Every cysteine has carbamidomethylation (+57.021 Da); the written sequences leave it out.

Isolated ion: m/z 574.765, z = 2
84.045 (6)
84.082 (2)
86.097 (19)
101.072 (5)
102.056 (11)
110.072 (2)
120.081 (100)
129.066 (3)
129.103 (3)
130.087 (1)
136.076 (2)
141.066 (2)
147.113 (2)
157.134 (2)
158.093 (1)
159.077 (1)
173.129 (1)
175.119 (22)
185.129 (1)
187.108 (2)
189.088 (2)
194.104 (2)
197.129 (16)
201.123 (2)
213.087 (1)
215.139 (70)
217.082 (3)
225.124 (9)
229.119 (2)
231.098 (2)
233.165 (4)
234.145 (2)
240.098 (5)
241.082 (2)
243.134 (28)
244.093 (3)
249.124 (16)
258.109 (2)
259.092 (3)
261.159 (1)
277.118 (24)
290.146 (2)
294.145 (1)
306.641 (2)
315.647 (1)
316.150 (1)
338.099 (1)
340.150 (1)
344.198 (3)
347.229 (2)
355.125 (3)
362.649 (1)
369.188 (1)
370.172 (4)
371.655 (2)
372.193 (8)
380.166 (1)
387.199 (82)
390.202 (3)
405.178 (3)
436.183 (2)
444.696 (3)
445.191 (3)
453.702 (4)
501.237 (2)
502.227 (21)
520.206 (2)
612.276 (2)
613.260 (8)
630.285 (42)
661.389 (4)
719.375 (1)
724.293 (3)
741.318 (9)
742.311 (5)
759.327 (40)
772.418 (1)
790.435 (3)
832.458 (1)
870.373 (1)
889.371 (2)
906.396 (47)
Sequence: ELFEQDPDR
Confidence: 0.99
Modifications: none; Elemental formula: C49H73N13O19; Calculated monoisotopic mass: 1147.5146 Da; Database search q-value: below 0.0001; From protein: Glucose-6-phosphate isomerase (pgi, Q7MZB4)
Identified fragments: imm(E-H2O) 84.045 | imm(L/I) 86.097 | imm(Q) 101.072 | a1 102.056 | imm(F) 120.081 | y1-NH3 158.093 | y1 175.119 | DP internal 213.087 | a2 215.139 | b2-H2O 225.124 | LF-CO internal 233.165 | EQ-H2O internal 240.098 | b2 243.134 | QD internal 244.093 | FE-CO internal 249.124 | EQ internal 258.109 | LF internal 261.159 | FE internal 277.118 | y2 290.146 | y5-H2O^2 306.641 | y5^2 315.647 | y3-H2O 369.188 | y3-NH3 370.172 | y6-NH3^2 371.655 | b3-H2O 372.193 | y6^2 380.166 | y3 387.199 | b3 390.202 | FEQ internal 405.178 | y7-H2O^2 444.696 | y7-NH3^2 445.191 | y7^2 453.702 | b4-H2O 501.237 | y4 502.227 | FEQD internal 520.206 | y5-H2O 612.276 | y5-NH3 613.260 | y5 630.285 | y6-H2O 741.318 | y6-H2O iso1 742.311 | y6 759.327 | y7-NH3 889.371 | y7 906.396

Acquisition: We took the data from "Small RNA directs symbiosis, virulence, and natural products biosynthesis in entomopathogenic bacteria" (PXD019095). Sample source (organism): Photorhabdus laumondii. The digest was prepared with trypsin. Note that the instrument was Q Exactive.